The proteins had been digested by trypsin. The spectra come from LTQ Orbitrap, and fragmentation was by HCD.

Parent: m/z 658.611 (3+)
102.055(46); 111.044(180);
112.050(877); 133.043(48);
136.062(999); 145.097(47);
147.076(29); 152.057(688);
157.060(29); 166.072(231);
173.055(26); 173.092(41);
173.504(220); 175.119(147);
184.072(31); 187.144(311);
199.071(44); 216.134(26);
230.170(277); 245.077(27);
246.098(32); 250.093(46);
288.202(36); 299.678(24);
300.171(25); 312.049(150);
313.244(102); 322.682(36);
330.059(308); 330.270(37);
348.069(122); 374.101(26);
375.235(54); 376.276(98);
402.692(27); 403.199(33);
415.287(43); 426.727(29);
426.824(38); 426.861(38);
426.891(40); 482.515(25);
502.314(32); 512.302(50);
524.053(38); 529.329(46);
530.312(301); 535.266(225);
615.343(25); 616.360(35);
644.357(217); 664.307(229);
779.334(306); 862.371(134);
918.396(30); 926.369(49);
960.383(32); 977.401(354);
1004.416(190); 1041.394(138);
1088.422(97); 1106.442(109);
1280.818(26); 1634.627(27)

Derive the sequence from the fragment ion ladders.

Precursor neutral mass is 1972.811 Da (m/z 658.611, charge state 3+).

From a start of water plus a proton (19.018), the y ions read from the C-terminal end:
y1 175.119: +156.101 = R
y2 288.202: +113.083 = L/I
y3 375.235: +87.033 = S
y4 535.266: +160.031 = C(+57.02)
y5 664.307: +129.041 = E
y6 779.334: +115.027 = D
y7 926.369: +147.035 = M(+15.99)
y8 1041.394: +115.025 = D
Spacing between the final y ion and MH+: 932.42 = a gap of unknown composition

The b ladder begins at 1.007 (a proton) and is read from the N-terminus:
b2 173.055: +172.048 = a gap (could be D + G, in either order)
b3 530.312: +357.257 = K(+229.16)
b4 644.357: +114.045 = N

b 644.357 plus y 1041.394 differs from the neutral mass plus two protons by 289.07 = a gap (could be C(+57.02) + E, in either order)

Sequence with mass gaps: <172.048>K(+229.16)N<289.07>DM(+15.99)DEC(+57.02)SLR. Mass does not tell L from I, so L stands for either.

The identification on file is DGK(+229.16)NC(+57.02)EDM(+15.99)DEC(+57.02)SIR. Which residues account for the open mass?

The gap of 172.048 is DG, calculated 172.048.
The gap of 289.07 is C(+57.02)E, calculated 289.073.
The whole peptide comes to 1972.813 Da, against 1972.811 measured.

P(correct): 0.99
Marked peaks: 102.055 (imm(E)); 133.043 (imm(C(cam))); 173.055 (b2); 175.119 (y1); 230.170 (tag ion); 288.202 (y2); 322.682 (b4 2+); 375.235 (y3); 502.314 (a3); 512.302 (b3-H2O); 529.329 (int(GK(+229.16)N)); 530.312 (b3); 535.266 (y4); 616.360 (a4); 644.357 (b4); 664.307 (y5); 779.334 (y6); 862.371 (y7-CH4SO); 926.369 (y7); 977.401 (y8-CH4SO); 1041.394 (y8); 1106.442 (y9-CH4SO)